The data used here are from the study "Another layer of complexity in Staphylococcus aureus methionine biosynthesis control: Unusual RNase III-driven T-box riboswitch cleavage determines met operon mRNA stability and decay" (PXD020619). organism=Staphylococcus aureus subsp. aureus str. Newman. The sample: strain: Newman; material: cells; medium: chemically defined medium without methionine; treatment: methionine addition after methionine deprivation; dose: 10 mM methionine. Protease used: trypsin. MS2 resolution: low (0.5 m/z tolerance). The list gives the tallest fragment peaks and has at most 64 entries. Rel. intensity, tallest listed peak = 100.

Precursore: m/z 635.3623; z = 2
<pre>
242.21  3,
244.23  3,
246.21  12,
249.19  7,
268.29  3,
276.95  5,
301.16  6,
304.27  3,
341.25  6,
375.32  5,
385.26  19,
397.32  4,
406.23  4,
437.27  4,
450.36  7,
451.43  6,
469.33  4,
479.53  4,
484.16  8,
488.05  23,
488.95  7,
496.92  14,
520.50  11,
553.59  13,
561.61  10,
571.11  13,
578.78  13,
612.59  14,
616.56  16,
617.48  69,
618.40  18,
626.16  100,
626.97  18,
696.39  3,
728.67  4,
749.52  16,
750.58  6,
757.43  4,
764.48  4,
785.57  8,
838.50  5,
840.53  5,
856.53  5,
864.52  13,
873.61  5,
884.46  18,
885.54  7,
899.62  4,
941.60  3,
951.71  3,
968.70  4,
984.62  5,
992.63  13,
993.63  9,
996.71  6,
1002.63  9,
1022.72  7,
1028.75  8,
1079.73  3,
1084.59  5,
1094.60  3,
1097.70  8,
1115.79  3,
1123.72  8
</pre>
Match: [+26.0157]-IQETRPLSATK
Reliability: likely, 65%
Competing matches: another sequence or form [unlikely, 35%]
Measured neutral mass: 1268.710 Da
Peaks accounted for: 626.16 [p-H2O++]; 616.56 [y6]; 864.52 [b7]; 1002.63 [y9]; 1123.72 [b10]; 1022.72 [b9]; 301.16 [y3-H2O]; 873.61 [y8]; 984.62 [y9-H2O]; 856.53 [y8-NH3]; 406.23 [y4]; 397.32 [b3]; 951.71 [b8]; 268.29 [b2]